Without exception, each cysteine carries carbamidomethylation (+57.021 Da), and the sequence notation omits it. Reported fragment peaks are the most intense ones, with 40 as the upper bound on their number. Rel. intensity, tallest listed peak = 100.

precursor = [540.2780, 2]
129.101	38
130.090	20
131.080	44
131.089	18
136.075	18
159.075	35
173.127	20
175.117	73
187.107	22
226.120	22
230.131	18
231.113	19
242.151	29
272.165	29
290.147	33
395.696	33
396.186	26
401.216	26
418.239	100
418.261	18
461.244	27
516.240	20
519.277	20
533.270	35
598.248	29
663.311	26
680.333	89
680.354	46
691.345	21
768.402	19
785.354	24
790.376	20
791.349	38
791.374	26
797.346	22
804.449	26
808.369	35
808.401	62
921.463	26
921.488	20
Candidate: SALQFDKDR [very high, 99%]
Modifications: none
Chemical formula: C46H74N14O16
Explained intensity: 59%
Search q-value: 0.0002
Protein match: Rootletin (Crocc, Q8CJ40)
Location: 1860-1868
Observed mass: 1078.541 Da
Residues whose order the peaks leave open: S1-A2
Assignments: y1 at 175.117 | y2 at 290.147 | y3 at 418.239 | y4 at 533.270 | y5 at 680.333 | y6 at 808.401 | y7 at 921.488 | y7++ at 461.244 | b2 at 159.075 | b3 at 272.165 | y3-NH3 at 401.216 | y4-NH3 at 516.240 | y5-NH3 at 663.311 | y6-H2O at 790.376 | y6-NH3 at 791.374 | y6-H2O++ at 395.696 | y6-NH3++ at 396.186 | a2 at 131.080 | LQ internal at 242.151

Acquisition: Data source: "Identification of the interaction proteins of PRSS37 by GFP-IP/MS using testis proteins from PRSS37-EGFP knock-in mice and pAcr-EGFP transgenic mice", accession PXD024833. Sample organism: Mus musculus. The sample: material: testis; genotype: PRSS37-EGFP knock-in heterozygous; extract: anti-GFP immunoprecipitation. Enzymatic digestion was performed using trypsin. Analysis was carried out on TripleTOF 5600.